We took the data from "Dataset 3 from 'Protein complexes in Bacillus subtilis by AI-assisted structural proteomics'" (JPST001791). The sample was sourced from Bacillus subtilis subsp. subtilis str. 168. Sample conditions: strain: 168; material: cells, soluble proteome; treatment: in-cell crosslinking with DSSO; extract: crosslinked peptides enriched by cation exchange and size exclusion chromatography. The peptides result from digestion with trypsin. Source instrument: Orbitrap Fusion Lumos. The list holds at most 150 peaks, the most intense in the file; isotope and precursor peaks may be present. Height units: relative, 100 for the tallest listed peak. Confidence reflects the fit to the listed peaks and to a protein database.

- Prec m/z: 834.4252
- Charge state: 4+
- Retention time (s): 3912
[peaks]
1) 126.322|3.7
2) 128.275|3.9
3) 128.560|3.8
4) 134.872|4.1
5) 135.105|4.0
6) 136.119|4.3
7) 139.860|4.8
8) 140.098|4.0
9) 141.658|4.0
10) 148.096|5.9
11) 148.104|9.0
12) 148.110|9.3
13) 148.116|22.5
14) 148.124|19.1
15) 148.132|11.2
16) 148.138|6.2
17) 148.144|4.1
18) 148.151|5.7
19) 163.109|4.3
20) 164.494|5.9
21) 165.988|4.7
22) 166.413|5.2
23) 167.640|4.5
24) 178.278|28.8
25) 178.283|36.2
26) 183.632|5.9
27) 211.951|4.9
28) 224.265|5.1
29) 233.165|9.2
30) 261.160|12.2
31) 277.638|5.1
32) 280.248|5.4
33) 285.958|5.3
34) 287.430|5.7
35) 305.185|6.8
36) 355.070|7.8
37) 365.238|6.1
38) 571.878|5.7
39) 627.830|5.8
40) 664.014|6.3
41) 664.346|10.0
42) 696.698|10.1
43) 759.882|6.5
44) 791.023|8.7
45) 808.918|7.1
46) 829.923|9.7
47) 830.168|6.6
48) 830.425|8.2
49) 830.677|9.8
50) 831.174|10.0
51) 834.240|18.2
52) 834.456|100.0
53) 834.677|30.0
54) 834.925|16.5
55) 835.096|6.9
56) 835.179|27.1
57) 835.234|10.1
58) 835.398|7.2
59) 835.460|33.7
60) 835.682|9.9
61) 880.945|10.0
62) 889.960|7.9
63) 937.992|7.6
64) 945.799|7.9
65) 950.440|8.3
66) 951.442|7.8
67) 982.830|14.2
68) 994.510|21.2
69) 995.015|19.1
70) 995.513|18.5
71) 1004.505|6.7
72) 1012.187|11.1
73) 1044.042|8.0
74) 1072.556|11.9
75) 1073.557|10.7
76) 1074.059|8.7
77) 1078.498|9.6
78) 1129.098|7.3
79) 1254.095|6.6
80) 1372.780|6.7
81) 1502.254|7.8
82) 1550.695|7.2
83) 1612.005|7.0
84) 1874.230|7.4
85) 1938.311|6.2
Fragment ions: a2 233.165, b2 261.160, parent-H2O(4+) 829.923, parent-NH3(4+) 830.168, parent-NH3(4+) M+1 830.425, parent-NH3(4+) M+2 830.677, b18(2+) 880.945, y8 950.440, y8 M+1 951.442, b20(2+) 994.510, b20(2+) M+1 995.015, b20(2+) M+2 995.513, b21(2+) 1044.042, b22(2+) 1072.556, y9 1078.498, b23(2+) 1129.098
Putative peptide: IFLAGDAAHIHFPAGGQGLNVGLQDAM(ox)NLGWK, 0.90
Chemical formula: C151H228N42O42S | Theoretical neutral mass: 3333.6717 Da | Cleavages seen: 7 of 31 | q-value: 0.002 | Stretches of unproven order: I1-F2, L3-G18, L19-N20, D25-K32